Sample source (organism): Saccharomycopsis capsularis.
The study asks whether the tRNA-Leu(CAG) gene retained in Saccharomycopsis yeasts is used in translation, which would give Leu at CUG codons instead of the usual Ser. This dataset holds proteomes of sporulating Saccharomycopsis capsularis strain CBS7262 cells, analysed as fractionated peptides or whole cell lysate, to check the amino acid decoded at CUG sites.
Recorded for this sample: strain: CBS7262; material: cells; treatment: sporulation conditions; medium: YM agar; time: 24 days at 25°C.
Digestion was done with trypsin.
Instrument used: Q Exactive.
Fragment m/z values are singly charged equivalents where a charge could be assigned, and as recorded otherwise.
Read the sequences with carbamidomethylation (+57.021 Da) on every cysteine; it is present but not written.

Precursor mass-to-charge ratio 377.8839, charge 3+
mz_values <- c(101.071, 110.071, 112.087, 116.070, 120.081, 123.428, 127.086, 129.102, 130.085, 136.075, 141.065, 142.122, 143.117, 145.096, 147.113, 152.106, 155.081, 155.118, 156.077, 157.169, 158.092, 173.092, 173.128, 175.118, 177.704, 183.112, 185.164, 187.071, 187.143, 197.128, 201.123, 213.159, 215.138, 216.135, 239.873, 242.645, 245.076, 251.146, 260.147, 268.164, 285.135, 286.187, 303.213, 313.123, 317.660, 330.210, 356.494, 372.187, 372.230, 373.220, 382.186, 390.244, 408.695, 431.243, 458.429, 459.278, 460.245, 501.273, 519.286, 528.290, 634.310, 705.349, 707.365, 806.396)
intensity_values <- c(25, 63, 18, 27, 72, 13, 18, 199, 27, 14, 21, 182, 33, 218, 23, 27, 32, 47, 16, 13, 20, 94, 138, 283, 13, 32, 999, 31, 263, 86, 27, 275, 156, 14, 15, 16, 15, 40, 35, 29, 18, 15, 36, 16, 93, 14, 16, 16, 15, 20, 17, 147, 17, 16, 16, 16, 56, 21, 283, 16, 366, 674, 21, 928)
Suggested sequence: IVITADESKR
How sure: secure
PTMs: none
Elemental formula: C48H86N14O17
Error: +0.3 ppm
Intensity explained: 80%
Bonds covered: 8 of 9
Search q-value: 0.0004
Residues whose order the peaks leave open: I1-V2
Fragment assignments:
- immonium R-NH3, 112.087
- internal TA-CO, 145.096
- internal TA-H2O, 155.081
- y1-NH3, 158.092
- internal TA, 173.092
- y1, 175.118
- a2, 185.164
- internal AD, 187.071
- internal IT-CO, 187.143
- internal IT-H2O, 197.128
- b2, 213.159
- internal IT, 215.138
- internal SK, 216.135
- internal DE, 245.076
- y4^2, 260.147
- y2-NH3, 286.187
- y2, 303.213
- y5^2, 317.660
- y3-H2O, 372.230
- y3-NH3, 373.220
- y3, 390.244
- y8^2, 460.245
- y4-H2O, 501.273
- y4, 519.286
- y5, 634.310
- y6, 705.349
- y7, 806.396